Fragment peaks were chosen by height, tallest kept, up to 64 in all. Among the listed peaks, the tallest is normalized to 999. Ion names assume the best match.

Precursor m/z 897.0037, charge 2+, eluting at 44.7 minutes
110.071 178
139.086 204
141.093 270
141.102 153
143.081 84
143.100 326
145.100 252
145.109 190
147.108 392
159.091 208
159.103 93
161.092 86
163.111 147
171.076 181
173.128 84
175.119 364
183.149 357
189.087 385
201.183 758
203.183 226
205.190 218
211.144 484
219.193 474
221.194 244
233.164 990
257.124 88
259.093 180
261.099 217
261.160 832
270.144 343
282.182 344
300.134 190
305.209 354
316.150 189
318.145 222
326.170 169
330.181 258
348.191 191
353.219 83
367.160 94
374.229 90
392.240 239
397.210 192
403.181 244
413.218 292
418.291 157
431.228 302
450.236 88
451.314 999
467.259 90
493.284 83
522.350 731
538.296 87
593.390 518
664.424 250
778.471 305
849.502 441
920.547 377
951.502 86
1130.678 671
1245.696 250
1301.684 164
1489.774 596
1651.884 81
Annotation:
  451.31 y1
  522.35 y2
  593.39 y3
  664.42 y4
  778.47 y5
  849.50 y6
  920.55 y7
  1130.68 y9
  1245.70 y10
  261.16 b2
  348.19 b3
  330.18 b3-H2O
  431.23 b4-H2O
  233.16 a2
  257.12 internal AAN
  282.18 internal PLA
  316.15 internal TVD
  326.17 internal DPL
  353.22 internal PLAA
  397.21 internal DPLA
  403.18 internal STVD
  467.26 internal PLAAN
  538.30 internal PLAANA
  305.21 intact tag
Shortlist:
- LFSTVDPLAANAAAK[+304.2054] [almost certain]
PTMs: an iTRAQ 8-plex tag on K15 | Chemical formula: C74[13C]7H133N20[15N]O24 | Monoisotopic mass: 1792.0038 Da | Error: -6.1 ppm | Matched intensity: 49% | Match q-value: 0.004 | Protein: Peridinin-chlorophyll a-binding protein (PCP, A0A2U8YM09) | Location: 338-352 | Observed mass: 1791.993 Da | Order not fixed by the main ion series: L1-F2, T4-V5, P7-L8

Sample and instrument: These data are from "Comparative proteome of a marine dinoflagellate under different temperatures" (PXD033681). Species sampled: Prorocentrum donghaiense. The study asks how temperature changes the proteome of the marine dinoflagellate Prorocentrum donghaiense. Cultures were acclimated semi-continuously at 19, 22, 25 and 28 °C, and two biological replicates per temperature were combined in one iTRAQ 8-plex set that was fractionated before LC-MS/MS. Conditions of this sample: material: cells; medium: K medium in filtered seawater (30 psu); itraq mix: 19, 22, 25 and 28 °C, two biological replicates each. Protein cleavage by trypsin. Fragment spectra were generated by HCD and measured on Q Exactive.